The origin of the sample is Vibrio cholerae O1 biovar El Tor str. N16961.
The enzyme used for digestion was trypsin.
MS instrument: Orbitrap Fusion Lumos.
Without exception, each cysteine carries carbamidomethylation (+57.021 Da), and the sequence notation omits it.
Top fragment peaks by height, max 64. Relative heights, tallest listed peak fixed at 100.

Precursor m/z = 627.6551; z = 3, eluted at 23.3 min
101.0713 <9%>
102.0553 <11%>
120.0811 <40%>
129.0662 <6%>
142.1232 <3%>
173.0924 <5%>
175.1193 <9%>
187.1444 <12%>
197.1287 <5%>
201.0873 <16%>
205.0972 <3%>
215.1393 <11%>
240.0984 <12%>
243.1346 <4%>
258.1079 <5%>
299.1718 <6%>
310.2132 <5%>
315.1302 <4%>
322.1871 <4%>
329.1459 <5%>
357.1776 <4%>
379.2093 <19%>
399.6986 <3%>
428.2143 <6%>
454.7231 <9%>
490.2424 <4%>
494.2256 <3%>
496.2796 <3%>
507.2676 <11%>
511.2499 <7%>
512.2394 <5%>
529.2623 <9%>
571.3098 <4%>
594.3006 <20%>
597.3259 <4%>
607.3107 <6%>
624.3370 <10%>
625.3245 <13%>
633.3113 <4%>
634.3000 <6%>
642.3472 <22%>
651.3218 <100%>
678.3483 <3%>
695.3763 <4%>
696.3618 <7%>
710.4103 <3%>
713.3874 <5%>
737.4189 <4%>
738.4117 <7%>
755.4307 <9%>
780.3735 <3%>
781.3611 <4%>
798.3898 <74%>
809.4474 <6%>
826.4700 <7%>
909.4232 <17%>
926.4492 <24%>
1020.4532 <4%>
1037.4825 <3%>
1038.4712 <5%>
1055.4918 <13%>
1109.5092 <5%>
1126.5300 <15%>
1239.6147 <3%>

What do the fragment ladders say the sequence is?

The precursor sits at m/z 627.6551 with charge 3+, so the neutral mass is 1879.943 Da.

y series, read from the C-terminus, starting from water plus a proton (19.018):
y1 175.1193: +156.1015 = R
y2 322.1871: +147.0678 = F
y3 379.2093: +57.0222 = G
y4 507.2676: +128.0583 = Q
y5 594.3006: +87.0330 = S
y6 651.3218: +57.0212 = G
y7 798.3898: +147.0680 = F
y8 926.4492: +128.0594 = Q
y9 1055.4918: +129.0426 = E
y10 1126.5300: +71.0382 = A
y11 1239.6147: +113.0847 = L/I
Step from the final y ion to the whole peptide (MH+): 641.34 = an unassigned stretch

For the b series, read from the N-terminus and start from a proton (1.007):
b2 215.1393: +214.1320 = perhaps L/I + T (order unknown)
b 571.3098: +356.1705 = an unassigned stretch
b 642.3472: +71.0374 = A
b 755.4307: +113.0835 = L/I
b 826.4700: +71.0393 = A

What the steps support is <214.1320><356.1705>ALAEQFGSQGFR; they leave the rest open. Each L may be isoleucine.

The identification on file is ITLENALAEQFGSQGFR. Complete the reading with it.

214.1320: IT, 214.132 by calculation
356.1705: LEN, 356.170 by calculation
Calculated mass 1879.943 Da; observed 1879.943 Da.

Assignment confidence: 0.99
Ion assignments: Imm-Q (101.0713), Imm-E (102.0553), Imm-F (120.0811), int AE-CO (173.0924), y1 (175.1193), a2 (187.1444), b2-H2O (197.1287), int AE (201.0873), int FG (205.0972), b2 (215.1393), int EQ-H2O (240.0984), int LE (243.1346), int EQ (258.1079), int NAL (299.1718), b3-H2O (310.2132), int ENA (315.1302), y2 (322.1871), int AEQ (329.1459), int LEN (357.1776), y3 (379.2093), y7++ (399.6986), int LENA (428.2143), y8-H2O++ (454.7231), y4-NH3 (490.2424), y4 (507.2676), b5 (571.3098), y5 (594.3006), b6-H2O (624.3370), b6-NH3 (625.3245), y6-H2O (633.3113), y6-NH3 (634.3000), b6 (642.3472), y6 (651.3218), b7-H2O (737.4189), b7-NH3 (738.4117), b7 (755.4307), y7-H2O (780.3735), y7-NH3 (781.3611), y7 (798.3898), b8-NH3 (809.4474), b8 (826.4700), y8-NH3 (909.4232), y8 (926.4492), y9-H2O (1037.4825), y9-NH3 (1038.4712), y9 (1055.4918), y10-NH3 (1109.5092), y10 (1126.5300), y11 (1239.6147)